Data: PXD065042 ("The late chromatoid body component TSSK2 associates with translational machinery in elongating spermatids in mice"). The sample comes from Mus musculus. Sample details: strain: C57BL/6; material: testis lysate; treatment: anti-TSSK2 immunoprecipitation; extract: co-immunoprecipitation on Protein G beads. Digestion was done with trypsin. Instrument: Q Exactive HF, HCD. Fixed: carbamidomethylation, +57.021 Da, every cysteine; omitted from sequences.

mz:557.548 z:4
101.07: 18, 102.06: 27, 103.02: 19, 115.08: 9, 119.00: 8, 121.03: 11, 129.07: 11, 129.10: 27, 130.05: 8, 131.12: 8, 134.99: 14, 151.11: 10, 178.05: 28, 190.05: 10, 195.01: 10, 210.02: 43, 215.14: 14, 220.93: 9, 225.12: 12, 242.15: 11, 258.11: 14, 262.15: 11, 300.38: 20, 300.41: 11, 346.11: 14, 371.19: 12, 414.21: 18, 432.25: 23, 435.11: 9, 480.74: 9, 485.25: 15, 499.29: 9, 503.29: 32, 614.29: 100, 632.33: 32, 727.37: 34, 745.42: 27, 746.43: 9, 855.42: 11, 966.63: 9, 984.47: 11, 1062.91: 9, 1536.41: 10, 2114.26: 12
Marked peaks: y_2 (262.15) | y_4 (432.25) | y_5 (503.29) | y_6 (632.33) | y_7 (745.42) | b_3 (414.21) | b_4 (485.25) | b_5 (614.29) | b_6 (727.37) | b_7 (855.42) | b_8 (984.47) | internal AG (129.07) | internal LQ (242.15) | internal QE (258.11) | internal LEQK (499.29) | imm Q (101.07) | imm E (102.06)
Sequences that fit: {"RQEAELQELEQKLEAGLSR": "high, 99%"}
Mods: none
Calculated mass: 2226.1604 Da
Matched intensity: 53%
Bond coverage: 11 of 18
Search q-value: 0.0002
Protein match: Testis-specific serine kinase substrate (Tsks, O54887)
Position in protein: 245-263
Precursor neutral mass: 2226.163 Da
Residues whose order the peaks leave open: R1-E3, L9-K12, G16-L17, S18-R19